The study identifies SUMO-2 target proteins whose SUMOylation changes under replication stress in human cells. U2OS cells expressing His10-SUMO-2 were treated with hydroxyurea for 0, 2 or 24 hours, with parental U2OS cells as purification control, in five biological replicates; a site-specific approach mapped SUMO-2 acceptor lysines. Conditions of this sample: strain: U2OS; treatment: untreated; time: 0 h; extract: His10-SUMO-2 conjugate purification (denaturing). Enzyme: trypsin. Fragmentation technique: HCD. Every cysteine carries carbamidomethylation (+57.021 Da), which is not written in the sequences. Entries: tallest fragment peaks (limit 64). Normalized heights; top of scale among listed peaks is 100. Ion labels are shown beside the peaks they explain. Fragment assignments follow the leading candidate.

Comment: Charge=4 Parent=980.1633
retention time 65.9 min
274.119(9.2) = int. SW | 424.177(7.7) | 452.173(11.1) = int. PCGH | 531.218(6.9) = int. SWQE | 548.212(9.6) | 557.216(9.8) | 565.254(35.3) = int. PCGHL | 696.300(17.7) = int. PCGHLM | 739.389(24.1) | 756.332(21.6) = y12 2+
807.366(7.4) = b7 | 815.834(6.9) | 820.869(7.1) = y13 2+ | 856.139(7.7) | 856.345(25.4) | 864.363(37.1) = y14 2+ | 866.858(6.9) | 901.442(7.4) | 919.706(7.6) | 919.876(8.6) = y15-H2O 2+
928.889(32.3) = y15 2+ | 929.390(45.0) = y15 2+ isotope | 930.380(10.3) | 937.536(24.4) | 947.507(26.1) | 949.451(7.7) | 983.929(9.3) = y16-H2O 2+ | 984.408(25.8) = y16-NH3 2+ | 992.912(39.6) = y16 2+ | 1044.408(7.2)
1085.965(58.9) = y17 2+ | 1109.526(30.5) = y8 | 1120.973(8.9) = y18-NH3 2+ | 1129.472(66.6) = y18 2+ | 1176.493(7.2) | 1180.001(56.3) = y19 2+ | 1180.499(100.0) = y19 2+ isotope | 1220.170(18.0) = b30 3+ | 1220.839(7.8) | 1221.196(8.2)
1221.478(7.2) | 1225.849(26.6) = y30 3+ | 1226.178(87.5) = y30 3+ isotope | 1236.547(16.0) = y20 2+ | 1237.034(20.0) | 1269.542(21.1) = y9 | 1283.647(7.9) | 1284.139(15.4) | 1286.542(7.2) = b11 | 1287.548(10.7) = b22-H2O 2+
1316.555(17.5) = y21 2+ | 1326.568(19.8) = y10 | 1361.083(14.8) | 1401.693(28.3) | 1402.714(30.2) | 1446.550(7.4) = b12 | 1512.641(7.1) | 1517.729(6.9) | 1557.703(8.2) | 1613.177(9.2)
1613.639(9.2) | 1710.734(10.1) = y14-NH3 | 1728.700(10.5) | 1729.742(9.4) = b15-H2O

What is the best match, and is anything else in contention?
IEPCGHLMCTSCLTSWQESEGQGCPFCRCEIK 99%

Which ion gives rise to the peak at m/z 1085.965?
m/z 1085.965 is y17 2+: the last 17 residues (WQESEGQGCPFCRCEIK), charge 2+.

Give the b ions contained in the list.
b7, b11, b12 and b30.

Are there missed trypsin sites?
The count is 1, after R28.